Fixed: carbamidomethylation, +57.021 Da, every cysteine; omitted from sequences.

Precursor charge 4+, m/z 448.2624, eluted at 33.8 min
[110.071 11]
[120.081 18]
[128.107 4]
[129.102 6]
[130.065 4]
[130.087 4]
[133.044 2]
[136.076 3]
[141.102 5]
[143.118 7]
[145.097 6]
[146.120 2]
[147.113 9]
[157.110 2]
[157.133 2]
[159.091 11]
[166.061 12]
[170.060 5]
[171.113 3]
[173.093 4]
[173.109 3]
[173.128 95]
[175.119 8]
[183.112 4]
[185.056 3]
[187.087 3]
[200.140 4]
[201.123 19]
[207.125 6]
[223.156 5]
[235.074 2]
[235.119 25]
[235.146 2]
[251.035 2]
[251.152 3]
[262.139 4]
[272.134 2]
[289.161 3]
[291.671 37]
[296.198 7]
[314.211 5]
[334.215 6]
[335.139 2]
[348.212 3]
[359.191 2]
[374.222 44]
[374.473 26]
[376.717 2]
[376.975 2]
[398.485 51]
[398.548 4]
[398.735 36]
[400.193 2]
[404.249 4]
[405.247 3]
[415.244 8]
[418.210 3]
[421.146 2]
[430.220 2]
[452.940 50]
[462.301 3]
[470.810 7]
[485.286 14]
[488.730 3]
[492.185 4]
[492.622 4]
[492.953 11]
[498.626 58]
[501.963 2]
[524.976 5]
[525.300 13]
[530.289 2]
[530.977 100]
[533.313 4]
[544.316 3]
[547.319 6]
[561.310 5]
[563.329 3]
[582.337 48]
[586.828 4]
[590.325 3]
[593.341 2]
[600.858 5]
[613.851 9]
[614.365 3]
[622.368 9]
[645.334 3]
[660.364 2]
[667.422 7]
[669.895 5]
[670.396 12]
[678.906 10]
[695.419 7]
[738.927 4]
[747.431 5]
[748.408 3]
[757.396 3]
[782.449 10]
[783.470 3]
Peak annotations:
175.119 y1
695.419 y5
348.212 y5^2
782.449 y6
670.396 y11^2
738.927 y12^2
492.953 y12^3
314.211 b3
157.110 y1-H2O
296.198 b3-H2O
110.071 immonium H
120.081 immonium F
What it could be:
* LLSHGKKPFSQHVRR: 90%
Molecular formula: C80H132N28O19
Explained intensity: 10%
Cleavages seen: 5 of 14
From protein: Large ribosomal subunit protein eL6 (Rpl6, P47911)
Neutral mass: 1789.020 Da

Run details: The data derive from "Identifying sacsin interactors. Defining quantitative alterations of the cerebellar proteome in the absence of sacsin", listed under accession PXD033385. Species listed for the study: Homo sapiens and Mus musculus. Recorded for this sample: strain: C57BL/6; material: cerebellum; genotype: Sacs knockout; extract: whole tissue lysate (8 M urea); method: Orbitrap Exploris 480. Proteins were proteolysed with trypsin. MS/MS fragmentation: HCD.